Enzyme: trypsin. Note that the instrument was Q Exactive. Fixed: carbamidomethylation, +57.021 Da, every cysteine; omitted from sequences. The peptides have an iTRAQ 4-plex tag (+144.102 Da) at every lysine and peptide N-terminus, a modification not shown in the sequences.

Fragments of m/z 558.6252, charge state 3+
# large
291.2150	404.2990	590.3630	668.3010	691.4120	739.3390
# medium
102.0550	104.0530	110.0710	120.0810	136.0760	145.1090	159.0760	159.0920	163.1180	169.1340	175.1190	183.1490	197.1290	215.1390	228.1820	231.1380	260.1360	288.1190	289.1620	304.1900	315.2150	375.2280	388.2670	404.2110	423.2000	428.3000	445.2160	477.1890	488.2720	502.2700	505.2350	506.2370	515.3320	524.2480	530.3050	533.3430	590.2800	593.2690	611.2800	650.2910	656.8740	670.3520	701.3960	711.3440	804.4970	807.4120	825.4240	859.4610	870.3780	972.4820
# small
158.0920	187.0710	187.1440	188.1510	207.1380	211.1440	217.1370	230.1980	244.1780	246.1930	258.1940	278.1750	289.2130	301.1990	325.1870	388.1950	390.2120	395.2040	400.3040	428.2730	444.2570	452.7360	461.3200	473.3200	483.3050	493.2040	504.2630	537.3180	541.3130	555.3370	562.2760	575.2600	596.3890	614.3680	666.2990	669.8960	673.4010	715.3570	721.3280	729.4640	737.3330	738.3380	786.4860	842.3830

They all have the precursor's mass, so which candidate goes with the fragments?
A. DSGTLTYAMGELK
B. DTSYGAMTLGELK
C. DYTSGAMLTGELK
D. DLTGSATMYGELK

C (DYTSGAMLTGELK).

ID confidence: 99%
Peak labels:
| m/z | ion |
|---|---|
| 102.0550 | imm. E |
| 104.0530 | imm. M |
| 136.0760 | imm. Y |
| 145.1090 | cleaved tag |
| 159.0760 | int TG |
| 187.0710 | int GE |
| 187.1440 | int LT-CO |
| 197.1290 | int LT-H2O |
| 215.1390 | int LT |
| 260.1360 | b1+ |
| 288.1190 | int TGE |
| 291.2150 | y1+ |
| 395.2040 | a2+ |
| 404.2990 | y2+ |
| 423.2000 | b2+ |
| 506.2370 | b3-H2O+ |
| 515.3320 | y3-H2O+ |
| 524.2480 | b3+ |
| 533.3430 | y3+ |
| 590.3630 | y4+ |
| 593.2690 | b4-H2O+ |
| 611.2800 | b4+ |
| 650.2910 | b5-H2O+ |
| 668.3010 | b5+ |
| 673.4010 | y5-H2O+ |
| 691.4120 | y5+ |
| 711.3440 | a6+ |
| 721.3280 | b6-H2O+ |
| 739.3390 | b6+ |
| 786.4860 | y6-H2O+ |
| 804.4970 | y6+ |
| 842.3830 | a7+ |
| 870.3780 | b7+ |